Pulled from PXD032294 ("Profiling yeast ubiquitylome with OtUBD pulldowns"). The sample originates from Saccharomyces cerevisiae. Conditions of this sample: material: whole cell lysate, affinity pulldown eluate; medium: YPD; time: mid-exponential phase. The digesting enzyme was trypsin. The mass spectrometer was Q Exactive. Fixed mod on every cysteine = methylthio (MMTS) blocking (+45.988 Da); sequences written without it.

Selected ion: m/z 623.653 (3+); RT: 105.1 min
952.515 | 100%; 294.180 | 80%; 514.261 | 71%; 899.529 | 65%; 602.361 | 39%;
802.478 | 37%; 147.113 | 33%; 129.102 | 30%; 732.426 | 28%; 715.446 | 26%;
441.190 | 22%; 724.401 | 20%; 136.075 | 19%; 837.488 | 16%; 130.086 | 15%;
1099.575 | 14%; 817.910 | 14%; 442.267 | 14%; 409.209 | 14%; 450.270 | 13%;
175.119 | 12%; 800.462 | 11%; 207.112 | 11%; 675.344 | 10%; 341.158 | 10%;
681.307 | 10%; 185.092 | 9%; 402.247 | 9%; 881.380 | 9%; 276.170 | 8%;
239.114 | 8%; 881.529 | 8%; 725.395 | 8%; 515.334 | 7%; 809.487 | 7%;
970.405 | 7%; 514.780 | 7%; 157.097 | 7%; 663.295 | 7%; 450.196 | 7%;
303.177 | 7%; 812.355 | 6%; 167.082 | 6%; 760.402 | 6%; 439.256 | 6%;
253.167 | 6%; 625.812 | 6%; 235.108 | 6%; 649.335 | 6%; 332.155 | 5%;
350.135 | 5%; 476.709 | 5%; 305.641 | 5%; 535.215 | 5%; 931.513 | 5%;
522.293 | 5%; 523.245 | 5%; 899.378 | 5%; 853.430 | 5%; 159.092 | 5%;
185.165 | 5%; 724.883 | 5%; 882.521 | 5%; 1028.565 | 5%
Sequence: THFHSAMSAPSLSLLNR
Estimated probability: 0.99
Other possibilities: none close
Modifications: none
Share of listed intensity explained: 34%
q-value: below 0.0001
Organism: Saccharomyces cerevisiae
Measured neutral mass: 1867.937 Da
Order not shown by the fragments: T1-H2, F3-H4, L15-N16
Fragment annotation:
  175.119 y1
  239.114 b2
  305.641 b5^2
  332.155 b6-H2O^2
  341.158 b6^2
  402.247 y3
  441.190 b8-H2O^2
  450.196 b8^2
  450.270 y8^2
  476.709 b9-H2O^2
  515.334 y4
  523.245 b4
  602.361 y5
  663.295 b6-H2O
  681.307 b6
  715.446 y6
  802.478 y7
  812.355 b7
  881.380 b8-H2O
  881.529 y8-H2O
  882.521 y8-NH3
  899.378 b8
  899.529 y8
  970.405 b9